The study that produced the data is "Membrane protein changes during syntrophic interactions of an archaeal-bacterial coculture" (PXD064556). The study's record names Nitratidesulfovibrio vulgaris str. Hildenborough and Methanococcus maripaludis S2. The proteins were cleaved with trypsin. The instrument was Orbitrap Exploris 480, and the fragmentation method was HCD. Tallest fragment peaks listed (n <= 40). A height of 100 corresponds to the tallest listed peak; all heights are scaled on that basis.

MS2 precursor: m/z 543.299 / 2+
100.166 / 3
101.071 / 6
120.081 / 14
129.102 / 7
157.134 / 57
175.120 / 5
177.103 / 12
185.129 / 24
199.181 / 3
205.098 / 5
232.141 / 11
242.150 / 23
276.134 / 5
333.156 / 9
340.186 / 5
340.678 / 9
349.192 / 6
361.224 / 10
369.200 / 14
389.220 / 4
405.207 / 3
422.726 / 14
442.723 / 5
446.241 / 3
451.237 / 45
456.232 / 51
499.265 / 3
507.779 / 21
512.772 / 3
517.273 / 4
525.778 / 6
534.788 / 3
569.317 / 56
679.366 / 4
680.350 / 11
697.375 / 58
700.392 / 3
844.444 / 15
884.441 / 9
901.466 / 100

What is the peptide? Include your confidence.
ALGFQLSHGR
Posterior probability: 99%

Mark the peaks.
175.120  y1
232.141  y2
369.200  y3
456.232  y4
569.317  y5
697.375  y6
349.192  y6²⁺
844.444  y7
422.726  y7²⁺
901.466  y8
451.237  y8²⁺
507.779  y9²⁺
185.129  b2
242.150  b3
389.220  b4
517.273  b5
679.366  y6-H2O
680.350  y6-NH3
340.186  y6-H2O²⁺
340.678  y6-NH3²⁺
884.441  y8-NH3
442.723  y8-NH3²⁺
499.265  b5-H2O
157.134  a2
361.224  a4
534.788  prec-NH3²⁺
177.103  internal-GF-CO
205.098  internal-GF
276.134  internal-FQ
333.156  internal-GFQ
446.241  internal-LGFQ
101.071  immonium Q
120.081  immonium F